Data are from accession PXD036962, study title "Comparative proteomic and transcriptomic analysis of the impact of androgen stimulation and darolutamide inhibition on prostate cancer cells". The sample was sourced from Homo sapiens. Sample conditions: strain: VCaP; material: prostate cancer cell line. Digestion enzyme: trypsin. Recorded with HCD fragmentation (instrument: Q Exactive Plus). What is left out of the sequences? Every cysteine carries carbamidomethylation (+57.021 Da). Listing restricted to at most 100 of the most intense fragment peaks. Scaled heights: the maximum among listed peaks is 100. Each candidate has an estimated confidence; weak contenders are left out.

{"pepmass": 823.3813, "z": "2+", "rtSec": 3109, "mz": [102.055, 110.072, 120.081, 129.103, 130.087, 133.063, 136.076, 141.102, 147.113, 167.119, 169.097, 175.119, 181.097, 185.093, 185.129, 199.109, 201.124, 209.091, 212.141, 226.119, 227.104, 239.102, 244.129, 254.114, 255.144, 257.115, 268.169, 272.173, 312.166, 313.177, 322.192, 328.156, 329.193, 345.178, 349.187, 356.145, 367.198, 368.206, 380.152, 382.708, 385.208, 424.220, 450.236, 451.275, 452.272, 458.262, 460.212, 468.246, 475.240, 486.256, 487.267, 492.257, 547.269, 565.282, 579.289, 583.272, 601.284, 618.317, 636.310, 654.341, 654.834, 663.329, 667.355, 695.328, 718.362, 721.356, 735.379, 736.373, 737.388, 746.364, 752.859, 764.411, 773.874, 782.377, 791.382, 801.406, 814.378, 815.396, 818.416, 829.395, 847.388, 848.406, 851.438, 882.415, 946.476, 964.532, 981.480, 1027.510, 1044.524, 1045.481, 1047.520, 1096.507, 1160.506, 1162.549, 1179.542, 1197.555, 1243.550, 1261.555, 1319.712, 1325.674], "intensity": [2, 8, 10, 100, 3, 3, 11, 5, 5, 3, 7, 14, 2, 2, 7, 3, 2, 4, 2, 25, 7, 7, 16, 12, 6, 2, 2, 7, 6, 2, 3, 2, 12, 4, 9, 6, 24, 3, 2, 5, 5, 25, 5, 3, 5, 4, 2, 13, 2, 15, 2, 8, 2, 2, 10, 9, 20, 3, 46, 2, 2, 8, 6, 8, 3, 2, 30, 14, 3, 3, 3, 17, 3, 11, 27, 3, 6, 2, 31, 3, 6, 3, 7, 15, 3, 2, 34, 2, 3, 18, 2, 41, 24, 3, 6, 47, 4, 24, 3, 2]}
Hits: {"(fo)-IDKTDYM(ox)VGSYGPR": 0.90}
Modified residues: formylation on the N-terminus and oxidation on M7; Formula: C71H108N18O25S; Calculated mass: 1644.7454 Da; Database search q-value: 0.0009; Residues the ladder does not order: I1-D2
Marked peaks: imm(Y) 136.076; y1 175.119; int(VGS-H2O) 226.119; b2-H2O 239.102; int(VGS) 244.129; y2-NH3 255.144; b2 257.115; y2 272.173; y3-NH3 312.166; y3 329.193; int(DKT) 345.178; b3-H2O 367.198; b3 385.208; a4 458.262; b4-H2O 468.246; b4 486.256; y4 492.257; y5 579.289; b5-H2O 583.272; b5 601.284; y6 636.310; y12-CH4SO(2+) 663.329; y12(2+) 695.328; y7 735.379; prec-CH4SO(2+) 791.382; prec-H2O(2+) 814.378; y8-CH4SO 818.416; b7-CH4SO 847.388; y8 882.415; y9-CH4SO 981.480; y9 1045.481; y10-CH4SO 1096.507; y10 1160.506; y11-CH4SO 1197.555; y11-H2O 1243.550; y11 1261.555